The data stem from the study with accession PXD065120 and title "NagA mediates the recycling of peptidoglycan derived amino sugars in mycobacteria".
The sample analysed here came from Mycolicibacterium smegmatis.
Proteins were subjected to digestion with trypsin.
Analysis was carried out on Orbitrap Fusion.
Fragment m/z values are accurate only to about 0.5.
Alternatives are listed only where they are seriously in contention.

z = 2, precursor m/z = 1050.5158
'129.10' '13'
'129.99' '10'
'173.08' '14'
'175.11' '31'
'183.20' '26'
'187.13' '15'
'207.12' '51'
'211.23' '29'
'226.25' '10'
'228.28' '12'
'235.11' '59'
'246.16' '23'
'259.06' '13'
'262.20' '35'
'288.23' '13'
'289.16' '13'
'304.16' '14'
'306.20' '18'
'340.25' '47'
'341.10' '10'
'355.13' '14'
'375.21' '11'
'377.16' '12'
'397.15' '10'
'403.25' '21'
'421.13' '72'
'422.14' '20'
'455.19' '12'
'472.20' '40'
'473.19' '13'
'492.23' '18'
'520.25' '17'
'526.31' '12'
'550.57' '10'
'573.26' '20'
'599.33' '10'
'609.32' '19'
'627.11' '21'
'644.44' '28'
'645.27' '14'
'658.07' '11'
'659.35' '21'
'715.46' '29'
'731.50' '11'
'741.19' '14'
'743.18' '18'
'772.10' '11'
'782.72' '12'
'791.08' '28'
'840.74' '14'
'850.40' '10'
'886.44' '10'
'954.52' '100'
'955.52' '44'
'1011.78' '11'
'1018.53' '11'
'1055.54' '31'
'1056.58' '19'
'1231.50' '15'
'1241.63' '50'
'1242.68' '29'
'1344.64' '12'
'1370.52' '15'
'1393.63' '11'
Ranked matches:
1. SFADVPLEGETPAAAATPEAR (99%)
Modified residues: none
Molecular formula: C91H142N24O33
Intensity explained: 60%
Order not fixed by the main ion series: S1-F2, P6-L7, G9-E10, P12-A14
Ion assignments:
175.11,y1+
207.12,a2+
235.11,b2+
246.16,y2+
288.23,b3-H2O+
306.20,b3+
375.21,y3+
403.25,b4-H2O+
421.13,b4+
422.14,b4+ 13C
455.19,y4-NH3+
472.20,y4+
473.19,y4+ 13C
492.23,a5+
520.25,b5+
573.26,y5+
599.33,b6-H2O+
644.44,y6+
645.27,y6+ 13C
715.46,y7+
791.08,y16++
954.52,y10+
955.52,y10+ 13C
1055.54,y11+
1056.58,y11+ 13C
1241.63,y13+
1242.68,y13+ 13C
1370.52,y14+